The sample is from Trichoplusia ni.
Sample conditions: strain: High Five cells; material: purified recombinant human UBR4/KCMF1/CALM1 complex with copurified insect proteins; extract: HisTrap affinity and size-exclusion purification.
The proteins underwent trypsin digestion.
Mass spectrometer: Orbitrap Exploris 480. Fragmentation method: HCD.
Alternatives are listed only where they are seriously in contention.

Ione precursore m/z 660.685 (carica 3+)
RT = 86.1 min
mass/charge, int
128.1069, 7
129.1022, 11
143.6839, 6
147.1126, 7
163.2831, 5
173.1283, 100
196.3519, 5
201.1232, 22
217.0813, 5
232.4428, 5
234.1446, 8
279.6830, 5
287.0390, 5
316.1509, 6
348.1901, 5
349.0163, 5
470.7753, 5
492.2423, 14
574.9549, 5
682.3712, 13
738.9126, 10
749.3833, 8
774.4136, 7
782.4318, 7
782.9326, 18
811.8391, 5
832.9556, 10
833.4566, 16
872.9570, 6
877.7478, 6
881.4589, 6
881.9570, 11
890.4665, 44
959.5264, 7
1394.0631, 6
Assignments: 147.1126 y1 +K, 234.1446 y2 +S, 348.1901 y3 +N, 492.2423 y5 +GS, 749.3833 y8 +GSI, 959.5264 y10 +PL, 682.3712 y13++ +FRT, 738.9126 y14++ +I, 782.4318 y15++ +S, 832.9556 y16++ +T, 890.4665 y17++ +D, 201.1232 b2 +TV, 316.1509 b3 +D, 129.1022 y1-H2O, 881.4589 y17-H2O++, 881.9570 y17-NH3++, 173.1283 a2, 217.0813 int(DT), 833.4566 y16++ isotope
Possible sequences:
1) TVDTSIFRTPLGSIGSNSK | 0.99
Intensity explained: 76%; Backbone bonds with an ion: 11 of 18; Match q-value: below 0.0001; Species: Trichoplusia ni; Precursor neutral mass: 1979.033 Da